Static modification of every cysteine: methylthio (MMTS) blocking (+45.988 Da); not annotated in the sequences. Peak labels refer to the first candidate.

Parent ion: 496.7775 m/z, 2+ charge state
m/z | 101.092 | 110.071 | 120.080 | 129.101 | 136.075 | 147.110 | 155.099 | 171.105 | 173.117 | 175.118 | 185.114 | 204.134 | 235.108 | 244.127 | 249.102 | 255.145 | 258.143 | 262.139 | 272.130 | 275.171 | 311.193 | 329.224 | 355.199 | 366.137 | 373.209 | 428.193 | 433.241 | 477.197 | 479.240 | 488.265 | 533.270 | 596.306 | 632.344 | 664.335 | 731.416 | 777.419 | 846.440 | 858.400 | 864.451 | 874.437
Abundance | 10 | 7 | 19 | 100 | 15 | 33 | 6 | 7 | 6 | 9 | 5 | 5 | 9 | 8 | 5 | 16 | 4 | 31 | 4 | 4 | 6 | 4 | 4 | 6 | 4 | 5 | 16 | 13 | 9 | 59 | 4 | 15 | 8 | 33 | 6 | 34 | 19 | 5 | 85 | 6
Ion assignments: 147.110 is y1 +K; 275.171 is y2 +Q; 664.335 is y5 +QFN; 777.419 is y6 +I; 864.451 is y7 +S; 846.440 is b7; 129.101 is y1-H2O; 258.143 is y2-NH3; 488.265 is precursor-NH3++; 120.080 is F immonium
Top candidate: KSIQFNQK
Chance of being right: 0.99
Mods: none
Formula: C44H73N13O13
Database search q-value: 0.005
Protein match: TEP1-F (HPBE_LOCUS11387, A0A3P7YK03)
Residues: 151-158
Protein's organism: Heligmosomoides polygyrus
Precursor neutral mass: 991.540 Da

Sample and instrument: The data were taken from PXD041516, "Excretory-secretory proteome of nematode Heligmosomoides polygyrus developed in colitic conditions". organism=Heligmosomoides polygyrus bakeri. Experimental condition: material: excretory-secretory products; time: L4 stage (6 days post infection). Digestion of the proteins employed trypsin. Instrument: LTQ Orbitrap Elite.